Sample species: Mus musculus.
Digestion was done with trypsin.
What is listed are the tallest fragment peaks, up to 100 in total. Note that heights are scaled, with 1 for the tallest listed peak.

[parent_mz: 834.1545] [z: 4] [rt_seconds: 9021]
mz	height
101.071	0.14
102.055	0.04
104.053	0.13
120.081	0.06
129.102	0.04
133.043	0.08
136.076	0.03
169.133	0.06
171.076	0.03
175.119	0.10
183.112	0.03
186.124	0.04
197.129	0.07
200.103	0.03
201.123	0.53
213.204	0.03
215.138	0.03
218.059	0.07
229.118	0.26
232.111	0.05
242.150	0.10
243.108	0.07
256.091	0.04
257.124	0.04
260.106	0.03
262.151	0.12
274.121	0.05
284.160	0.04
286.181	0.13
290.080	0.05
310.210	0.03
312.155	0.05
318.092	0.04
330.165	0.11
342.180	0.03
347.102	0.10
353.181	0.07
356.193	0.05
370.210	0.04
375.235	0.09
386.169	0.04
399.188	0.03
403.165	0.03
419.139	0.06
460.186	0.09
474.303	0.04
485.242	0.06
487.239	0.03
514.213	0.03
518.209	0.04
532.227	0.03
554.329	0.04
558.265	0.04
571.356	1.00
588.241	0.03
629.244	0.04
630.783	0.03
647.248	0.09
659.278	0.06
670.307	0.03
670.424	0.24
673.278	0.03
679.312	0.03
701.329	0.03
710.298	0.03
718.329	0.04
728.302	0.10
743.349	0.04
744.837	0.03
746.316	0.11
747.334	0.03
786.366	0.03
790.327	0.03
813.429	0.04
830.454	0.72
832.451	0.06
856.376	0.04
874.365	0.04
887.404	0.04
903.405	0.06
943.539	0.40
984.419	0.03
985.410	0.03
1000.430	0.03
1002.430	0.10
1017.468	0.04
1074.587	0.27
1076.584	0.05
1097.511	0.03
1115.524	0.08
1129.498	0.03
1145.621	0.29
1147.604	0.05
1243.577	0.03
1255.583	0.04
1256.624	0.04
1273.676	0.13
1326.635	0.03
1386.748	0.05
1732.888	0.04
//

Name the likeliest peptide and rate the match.
DLTSDDVQQLQNMLGC(cam)ELQAMLC(cam)VPVISR
Posterior probability: 99%

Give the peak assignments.
immonium Q 101.071 | immonium E 102.055 | immonium M 104.053 | immonium C(cam) 133.043 | internal VP-CO 169.133 | y1+ 175.119 | internal VP 197.129 | internal QA 200.103 | a2+ 201.123 | internal LT 215.138 | internal GC(cam) 218.059 | b2+ 229.118 | internal C(cam)V-CO 232.111 | internal QL 242.150 | internal QN 243.108 | internal QQ 257.124 | internal C(cam)V 260.106 | y2+ 262.151 | internal LC(cam) 274.121 | y5++ 286.181 | internal C(cam)E 290.080 | internal PVI 310.210 | b3-H2O+ 312.155 | internal SDD 318.092 | b3+ 330.165 | internal GC(cam)E 347.102 | internal VQQ 356.193 | internal QQL 370.210 | y3+ 375.235 | b4-H2O+ 399.188 | internal C(cam)EL 403.165 | internal TSDD 419.139 | internal LGC(cam)E 460.186 | y4+ 474.303 | b5-H2O+ 514.213 | b5+ 532.227 | y5-NH3+ 554.329 | y5+ 571.356 | b6-H2O+ 629.244 | b6+ 647.248 | y6+ 670.424 | a7+ 718.329 | b7-H2O+ 728.302 | b7+ 746.316 | y7-NH3+ 813.429 | y7+ 830.454 | b8-H2O+ 856.376 | y8+ 943.539 | b9-H2O+ 984.419 | b9-NH3+ 985.410 | b9+ 1002.430 | y9+ 1074.587 | b10-H2O+ 1097.511 | b10+ 1115.524 | y10+ 1145.621 | b11+ 1243.577 | y11+ 1273.676 | y12+ 1386.748